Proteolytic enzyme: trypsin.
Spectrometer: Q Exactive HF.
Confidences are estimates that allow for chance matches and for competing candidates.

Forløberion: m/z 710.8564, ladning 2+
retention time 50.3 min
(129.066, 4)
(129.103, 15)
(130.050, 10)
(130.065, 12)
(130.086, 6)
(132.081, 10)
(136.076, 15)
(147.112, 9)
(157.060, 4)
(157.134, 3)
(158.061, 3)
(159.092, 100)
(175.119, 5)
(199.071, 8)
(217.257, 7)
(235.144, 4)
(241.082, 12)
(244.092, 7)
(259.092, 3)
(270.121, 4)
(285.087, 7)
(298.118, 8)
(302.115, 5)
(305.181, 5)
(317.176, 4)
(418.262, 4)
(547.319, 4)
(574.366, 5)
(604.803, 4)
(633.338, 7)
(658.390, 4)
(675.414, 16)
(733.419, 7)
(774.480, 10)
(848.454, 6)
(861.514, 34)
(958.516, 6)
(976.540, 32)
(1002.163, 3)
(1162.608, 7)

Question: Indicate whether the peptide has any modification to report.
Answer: Yes. To report: acetylation on the N-terminus.

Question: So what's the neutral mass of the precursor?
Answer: By the relation M = (m/z − 1.00728) × 2, M is 1419.698 Da.

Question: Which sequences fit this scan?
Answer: (+42.01)-SEWDSVTRIGTK
Est. probability: 0.99

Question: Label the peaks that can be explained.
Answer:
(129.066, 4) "n/a"
(129.103, 15) "y1-H2O"
(130.050, 10) "b1"
(130.065, 12) "n/a"
(130.086, 6) "y1-NH3"
(132.081, 10) "n/a"
(136.076, 15) "n/a"
(147.112, 9) "y1"
(157.060, 4) "n/a"
(157.134, 3) "n/a"
(158.061, 3) "n/a"
(159.092, 100) "immonium W"
(175.119, 5) "n/a"
(199.071, 8) "n/a"
(217.257, 7) "n/a"
(235.144, 4) "n/a"
(241.082, 12) "b2-H2O"
(244.092, 7) "n/a"
(259.092, 3) "b2"
(270.121, 4) "n/a"
(285.087, 7) "n/a"
(298.118, 8) "n/a"
(302.115, 5) "WD internal"
(305.181, 5) "y3"
(317.176, 4) "n/a"
(418.262, 4) "y4"
(547.319, 4) "n/a"
(574.366, 5) "y5"
(604.803, 4) "n/a"
(633.338, 7) "n/a"
(658.390, 4) "y6-NH3"
(675.414, 16) "y6"
(733.419, 7) "n/a"
(774.480, 10) "y7"
(848.454, 6) "n/a"
(861.514, 34) "y8"
(958.516, 6) "n/a"
(976.540, 32) "y9"
(1002.163, 3) "n/a"
(1162.608, 7) "y10"

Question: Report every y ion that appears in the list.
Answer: y1, y3, y4, y5, y6, y7, y8, y9 and y10.

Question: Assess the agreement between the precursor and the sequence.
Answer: The deviation from the calculated m/z of 710.8570 is -0.8 ppm.

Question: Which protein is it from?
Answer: Multiprotein-bridging factor 1 (Aud_003174, A0A8H3SBH7, Aspergillus udagawae), residues 2 to 13; the same sequence is also encoded elsewhere (other genes: 2).